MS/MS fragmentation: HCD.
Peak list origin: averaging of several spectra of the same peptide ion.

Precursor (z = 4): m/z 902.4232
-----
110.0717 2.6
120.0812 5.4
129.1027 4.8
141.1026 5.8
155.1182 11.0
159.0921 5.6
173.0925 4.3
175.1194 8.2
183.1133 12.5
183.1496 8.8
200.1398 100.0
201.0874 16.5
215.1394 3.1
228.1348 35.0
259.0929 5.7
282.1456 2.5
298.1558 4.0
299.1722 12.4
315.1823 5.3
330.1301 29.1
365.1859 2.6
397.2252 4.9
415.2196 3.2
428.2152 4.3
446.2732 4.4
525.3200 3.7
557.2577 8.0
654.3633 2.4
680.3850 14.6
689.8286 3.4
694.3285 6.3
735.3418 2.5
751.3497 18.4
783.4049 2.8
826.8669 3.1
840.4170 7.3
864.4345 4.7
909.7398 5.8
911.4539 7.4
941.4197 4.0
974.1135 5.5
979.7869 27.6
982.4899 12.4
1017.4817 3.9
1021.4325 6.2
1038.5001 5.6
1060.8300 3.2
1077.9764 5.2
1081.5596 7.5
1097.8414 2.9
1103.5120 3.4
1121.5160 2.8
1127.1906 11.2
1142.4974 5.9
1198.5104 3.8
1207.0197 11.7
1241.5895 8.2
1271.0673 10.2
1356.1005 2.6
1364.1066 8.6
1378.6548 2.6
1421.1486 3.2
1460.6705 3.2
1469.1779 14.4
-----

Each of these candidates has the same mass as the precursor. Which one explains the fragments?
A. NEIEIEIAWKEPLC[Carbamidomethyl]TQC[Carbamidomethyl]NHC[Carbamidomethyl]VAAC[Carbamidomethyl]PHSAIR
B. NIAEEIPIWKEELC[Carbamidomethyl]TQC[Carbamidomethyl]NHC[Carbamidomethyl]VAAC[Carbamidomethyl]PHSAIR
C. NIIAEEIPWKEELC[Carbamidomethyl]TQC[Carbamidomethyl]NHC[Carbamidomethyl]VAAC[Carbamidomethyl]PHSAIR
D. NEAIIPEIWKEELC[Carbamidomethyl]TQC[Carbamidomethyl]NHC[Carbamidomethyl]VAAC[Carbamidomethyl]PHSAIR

Answer: B

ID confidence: almost certain
Peaks accounted for: 110.0717 imm(H), 159.0921 imm(W), 173.0925 int AE-28, 175.1194 y1, 200.1398 a2, 201.0874 int AE, 228.1348 b2, 259.0929 int EE, 282.1456 b3-17, 299.1722 b3, 315.1823 int WK, 330.1301 int AEE, 397.2252 int PIW, 428.2152 b4, 446.2732 y4, 525.3200 int PIWK, 557.2577 b5, 654.3633 int PIWKE, 680.3850 y6, 689.8286 y12^2, 783.4049 int PIWKEE, 826.8669 y14^2, 840.4170 y7, 909.7398 y22^3, 911.4539 y8, 941.4197 y16^2, 979.7869 y24^3, 982.4899 y9, 1017.4817 y25^3, 1021.4325 y17^2, 1077.9764 y18^2, 1081.5596 y10, 1103.5120 y27^3, 1127.1906 y28^3, 1142.4974 y19^2, 1198.5104 y20-17^2, 1207.0197 y20^2, 1241.5895 y11, 1271.0673 y21^2, 1364.1066 y22^2, 1378.6548 y12, 1460.6705 y24-17^2, 1469.1779 y24^2